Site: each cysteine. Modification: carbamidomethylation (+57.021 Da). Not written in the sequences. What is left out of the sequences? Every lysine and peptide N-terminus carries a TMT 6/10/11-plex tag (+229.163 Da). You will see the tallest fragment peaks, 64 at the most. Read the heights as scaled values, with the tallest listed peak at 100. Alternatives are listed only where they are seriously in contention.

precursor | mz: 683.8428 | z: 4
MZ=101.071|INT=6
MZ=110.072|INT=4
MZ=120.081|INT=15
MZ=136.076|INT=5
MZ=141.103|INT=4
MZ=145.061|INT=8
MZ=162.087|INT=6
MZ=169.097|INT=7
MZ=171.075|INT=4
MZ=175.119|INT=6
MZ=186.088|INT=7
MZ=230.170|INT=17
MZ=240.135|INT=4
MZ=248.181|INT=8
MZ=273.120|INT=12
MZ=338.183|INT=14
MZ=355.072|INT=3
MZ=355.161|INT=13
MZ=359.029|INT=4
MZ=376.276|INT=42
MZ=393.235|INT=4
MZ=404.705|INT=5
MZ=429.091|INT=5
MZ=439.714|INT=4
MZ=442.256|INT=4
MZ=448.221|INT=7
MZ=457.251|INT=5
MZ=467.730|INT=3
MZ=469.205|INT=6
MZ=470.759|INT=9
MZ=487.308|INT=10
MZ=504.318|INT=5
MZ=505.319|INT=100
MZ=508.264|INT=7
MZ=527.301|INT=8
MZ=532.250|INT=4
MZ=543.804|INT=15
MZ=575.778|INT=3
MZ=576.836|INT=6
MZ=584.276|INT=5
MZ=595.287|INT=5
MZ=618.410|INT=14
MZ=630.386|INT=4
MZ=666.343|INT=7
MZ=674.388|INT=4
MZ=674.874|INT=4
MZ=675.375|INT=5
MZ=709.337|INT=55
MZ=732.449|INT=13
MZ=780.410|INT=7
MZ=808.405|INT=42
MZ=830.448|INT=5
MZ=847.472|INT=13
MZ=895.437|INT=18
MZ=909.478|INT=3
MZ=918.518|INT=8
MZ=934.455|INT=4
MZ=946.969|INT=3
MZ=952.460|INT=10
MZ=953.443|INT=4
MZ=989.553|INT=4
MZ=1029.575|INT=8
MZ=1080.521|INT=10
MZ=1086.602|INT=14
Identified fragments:
mz,ion
101.071,immonium Q
120.081,immonium F
136.076,immonium Y
141.103,int(PA-CO)
145.061,int(SG)
169.097,int(PA)
186.088,int(GQ)
230.170,tag ion
240.135,int(PAA)
273.120,int(SGQ)
355.161,int(PAAD)
376.276,y1
393.235,b1
469.205,int(PAADN)
487.308,y2-H2O
505.319,y2
508.264,b2
543.804,y8++
595.287,b3
618.410,y3
709.337,b4
732.449,y4
780.410,a5
808.405,b5
830.448,y5-NH3
847.472,y5
895.437,b6
918.518,y6
934.455,b7-H2O
952.460,b7
989.553,y7
1080.521,b8
1086.602,y8
Peptide candidates:
- YDSNVSGQSSFGTSPAADNIEK (confidence 0.99)
Elemental formula: C111[13C]8H184N28[15N]2O43; Mass error: +2.9 ppm; Intensity explained: 75%; Backbone bonds with an ion: 16 of 21; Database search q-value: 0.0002; Protein: OCIA domain-containing protein 1 (Ociad1, Q5XIG4); Location: 134-155; Taxon: Rattus norvegicus; Order taken from the database: S9-S14

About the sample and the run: The sample analysed here came from Rattus norvegicus. Experimental condition: material: adenohypophysis; multiplexed conditions: negative control and GnRH (gonadorelin) treated. The peptides result from digestion with trypsin. Instrument = Q Exactive HF; fragmentation = HCD.